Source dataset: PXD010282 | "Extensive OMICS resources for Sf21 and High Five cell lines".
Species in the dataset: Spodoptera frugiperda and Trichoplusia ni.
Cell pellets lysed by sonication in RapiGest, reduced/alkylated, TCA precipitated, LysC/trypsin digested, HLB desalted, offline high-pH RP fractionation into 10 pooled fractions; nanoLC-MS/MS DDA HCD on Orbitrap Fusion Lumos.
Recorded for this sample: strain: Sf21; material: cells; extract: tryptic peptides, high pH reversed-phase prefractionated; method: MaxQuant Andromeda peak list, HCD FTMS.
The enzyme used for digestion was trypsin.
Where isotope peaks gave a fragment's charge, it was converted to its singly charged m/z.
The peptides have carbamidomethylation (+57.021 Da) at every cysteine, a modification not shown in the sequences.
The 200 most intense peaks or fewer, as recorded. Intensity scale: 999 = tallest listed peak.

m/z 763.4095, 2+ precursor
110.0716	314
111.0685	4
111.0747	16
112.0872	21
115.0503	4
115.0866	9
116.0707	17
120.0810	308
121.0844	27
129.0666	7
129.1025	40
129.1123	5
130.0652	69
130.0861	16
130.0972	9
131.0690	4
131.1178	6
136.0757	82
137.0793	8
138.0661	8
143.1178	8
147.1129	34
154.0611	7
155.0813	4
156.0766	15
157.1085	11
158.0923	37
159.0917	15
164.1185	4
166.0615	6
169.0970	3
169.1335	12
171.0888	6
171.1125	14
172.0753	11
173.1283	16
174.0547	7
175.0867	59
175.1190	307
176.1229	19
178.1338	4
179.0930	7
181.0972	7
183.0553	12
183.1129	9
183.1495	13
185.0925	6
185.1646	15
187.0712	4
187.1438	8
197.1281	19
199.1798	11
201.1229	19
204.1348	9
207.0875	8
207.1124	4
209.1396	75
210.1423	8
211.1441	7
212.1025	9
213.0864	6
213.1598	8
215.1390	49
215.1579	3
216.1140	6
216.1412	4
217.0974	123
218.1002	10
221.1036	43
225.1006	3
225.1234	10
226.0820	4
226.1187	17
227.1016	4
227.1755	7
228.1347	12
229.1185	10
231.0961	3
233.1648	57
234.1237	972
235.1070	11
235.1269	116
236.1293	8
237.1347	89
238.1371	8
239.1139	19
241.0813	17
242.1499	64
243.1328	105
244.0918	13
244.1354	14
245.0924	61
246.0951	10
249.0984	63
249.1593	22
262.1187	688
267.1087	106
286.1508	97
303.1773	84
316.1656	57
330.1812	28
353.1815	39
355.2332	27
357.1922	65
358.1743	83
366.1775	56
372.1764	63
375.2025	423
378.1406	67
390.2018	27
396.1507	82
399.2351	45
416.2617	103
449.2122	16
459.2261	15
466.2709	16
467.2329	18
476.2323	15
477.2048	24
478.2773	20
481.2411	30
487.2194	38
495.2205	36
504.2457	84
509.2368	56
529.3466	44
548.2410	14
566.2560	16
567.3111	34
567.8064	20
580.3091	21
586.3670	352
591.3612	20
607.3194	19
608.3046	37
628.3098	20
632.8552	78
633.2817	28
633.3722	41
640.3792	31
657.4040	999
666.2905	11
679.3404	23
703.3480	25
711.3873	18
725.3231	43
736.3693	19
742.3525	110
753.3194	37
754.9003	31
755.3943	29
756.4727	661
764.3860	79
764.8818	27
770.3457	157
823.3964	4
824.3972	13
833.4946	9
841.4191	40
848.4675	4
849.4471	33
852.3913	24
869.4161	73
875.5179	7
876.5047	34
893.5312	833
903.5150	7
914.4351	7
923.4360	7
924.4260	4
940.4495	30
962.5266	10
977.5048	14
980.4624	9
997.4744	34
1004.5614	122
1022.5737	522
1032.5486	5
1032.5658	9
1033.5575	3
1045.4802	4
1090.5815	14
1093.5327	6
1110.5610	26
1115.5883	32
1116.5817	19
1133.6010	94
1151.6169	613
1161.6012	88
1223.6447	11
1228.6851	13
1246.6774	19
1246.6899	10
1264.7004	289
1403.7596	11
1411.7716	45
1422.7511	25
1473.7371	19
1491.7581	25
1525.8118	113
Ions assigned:
mz,ion
175.12,y1 +R
303.18,y2 +Q
416.26,y3 +L
529.35,y4 +L
586.37,y5 +G
657.40,y6 +A
756.47,y7 +V
893.53,y8 +H
1022.57,y9 +E
1151.62,y10 +E
1264.70,y11 +L
632.86,y11++
1411.77,y12 +F
262.12,b2 +NF
375.20,b3 +L
504.25,b4 +E
633.28,b5 +E
770.35,b6 +H
869.42,b7 +V
940.45,b8 +A
997.47,b9 +G
1110.56,b10 +L
1223.64,b11 +L
157.11,y1-H2O
158.09,y1-NH3
286.15,y2-NH3
399.24,y3-NH3
640.38,y6-NH3
876.50,y8-NH3
1004.56,y9-H2O
1133.60,y10-H2O
567.31,y10-H2O++
1246.69,y11-H2O
245.09,b2-NH3
357.19,b3-H2O
358.17,b3-NH3
487.22,b4-NH3
753.32,b6-NH3
852.39,b7-NH3
1093.53,b10-NH3
234.12,a2
742.35,a6
841.42,a7
754.90,parent-NH3++
1525.81,parent
129.07,internal AG
143.12,internal VA-CO
171.11,internal VA
199.18,internal LL-CO
209.14,internal HV-CO
215.14,internal LE-CO
225.12,internal LE-H2O
227.18,internal LL
228.13,internal VAG
237.13,internal HV
239.11,internal EH-CO
242.15,internal LQ
243.13,internal LE
249.10,internal EH-H2O
267.11,internal EH
355.23,internal LLQ
366.18,internal EHV
372.18,internal LEE
378.14,internal EEH-H2O
390.20,internal FLE
396.15,internal EEH
495.22,internal EEHV
509.24,internal LEEH
110.07,immonium H
112.09,immonium R-NH3
120.08,immonium F
129.11,immonium R
111.07,immonium H M+1
121.08,immonium F M+1
176.12,y1 M+1
210.14,internal HV-CO M+1
216.14,internal LE-CO M+1
235.13,a2 M+1
236.13,a2 M+2
238.14,internal HV M+1
244.14,internal LE M+1
246.10,b2-NH3 M+1
Top hit: NFLEEHVAGLLQR - 99%
Modified residues: none; Formula: C68H108N20O20; Monoisotopic mass: 1524.8049 Da; Mass error: -0.3 ppm; Intensity explained: 83%; Bond coverage: 12 of 12; Observed mass: 1524.804 Da